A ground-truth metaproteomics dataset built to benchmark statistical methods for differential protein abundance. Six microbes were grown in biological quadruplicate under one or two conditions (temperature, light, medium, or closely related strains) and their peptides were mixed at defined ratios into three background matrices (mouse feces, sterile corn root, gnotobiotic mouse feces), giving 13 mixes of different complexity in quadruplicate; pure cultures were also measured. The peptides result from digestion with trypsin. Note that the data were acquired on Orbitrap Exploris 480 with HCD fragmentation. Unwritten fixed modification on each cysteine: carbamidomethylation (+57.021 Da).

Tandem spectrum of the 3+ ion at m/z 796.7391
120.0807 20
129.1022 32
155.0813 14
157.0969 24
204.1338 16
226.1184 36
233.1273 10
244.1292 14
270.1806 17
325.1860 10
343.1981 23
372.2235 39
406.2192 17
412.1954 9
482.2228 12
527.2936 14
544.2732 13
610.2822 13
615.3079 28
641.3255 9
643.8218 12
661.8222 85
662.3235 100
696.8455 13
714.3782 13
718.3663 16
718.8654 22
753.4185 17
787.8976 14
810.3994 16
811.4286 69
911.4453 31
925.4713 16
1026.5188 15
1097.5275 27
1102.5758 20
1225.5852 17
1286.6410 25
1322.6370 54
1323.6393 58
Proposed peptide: DKVPAEIFTTPYTNPVAGDPQK
Match confidence: very high
Monoisotopic mass: 2387.2009 Da
Mass error: -2.3 ppm
Organism: Rhizobium johnstonii
Stretches of unproven order: D1-K2, P4-I7, F8-T10, P11-Y12, G18-D19, P20-K22
Marked peaks: immonium F (120.0807), y1-H2O (129.1022), b2-H2O (226.1184), b2 (244.1292), b3-H2O (325.1860), b3 (343.1981), y3 (372.2235), y8²⁺ (406.2192), y5 (544.2732), y6 (615.3079), y12²⁺ (643.8218), y7 (714.3782), b7 (753.4185), y8 (811.4286), y9 (925.4713), y10 (1026.5188), b10 (1102.5758), y12 (1286.6410)
Probable second peptide in the scan: GVLPGAWTTVQYDGK (2+), giving b2 (157.0969), y2 (204.1338), b3 (270.1806), y4 (482.2228), y5 (610.2822), y7 (810.3994), y8 (911.4453), y9 (1097.5275), y11 (1225.5852), y12 (1322.6370)